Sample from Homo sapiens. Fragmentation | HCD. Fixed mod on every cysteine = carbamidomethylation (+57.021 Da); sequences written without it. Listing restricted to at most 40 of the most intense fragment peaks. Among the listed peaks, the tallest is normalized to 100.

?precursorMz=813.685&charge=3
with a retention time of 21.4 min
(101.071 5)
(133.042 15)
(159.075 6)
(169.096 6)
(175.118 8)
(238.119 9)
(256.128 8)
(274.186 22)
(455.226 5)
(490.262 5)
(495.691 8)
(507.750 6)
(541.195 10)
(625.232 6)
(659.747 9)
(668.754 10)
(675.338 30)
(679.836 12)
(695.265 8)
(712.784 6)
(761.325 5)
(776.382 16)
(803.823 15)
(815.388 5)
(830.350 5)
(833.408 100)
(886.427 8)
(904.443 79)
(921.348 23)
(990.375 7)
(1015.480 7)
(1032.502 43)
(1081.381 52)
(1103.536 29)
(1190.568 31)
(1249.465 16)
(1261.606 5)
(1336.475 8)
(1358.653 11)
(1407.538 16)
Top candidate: KEQCTGGCCPASAQAGTGQTDVR - very high
Formula: C93H155N33O38S3
Theoretical neutral mass: 2438.0373 Da
Cleavages seen: 14 of 22
Protein's organism: Homo sapiens
Fragment matches:
175.118 → y_1
274.186 → y_2
490.262 → y_4
675.338 → y_6
776.382 → y_7
833.408 → y_8
904.443 → y_9
1032.502 → y_10
1103.536 → y_11
1190.568 → y_12
1261.606 → y_13
1358.653 → y_14
679.836 → y_14 2+
761.325 → b_7
921.348 → b_8
1081.381 → b_9
541.195 → b_9 2+
1249.465 → b_11
625.232 → b_11 2+
668.754 → b_12 2+
1407.538 → b_13
803.823 → b_15 2+
815.388 → y_8-H2O
886.427 → y_9-H2O
1015.480 → y_10-NH3
507.750 → y_10-H2O 2+
659.747 → b_12-H2O 2+
695.265 → b_13-H2O 2+
159.075 → internal TG
169.096 → internal PA
238.119 → internal PAS-H2O
256.128 → internal PAS
455.226 → internal PASAQ
101.071 → imm(Q)
133.042 → imm(C(cam))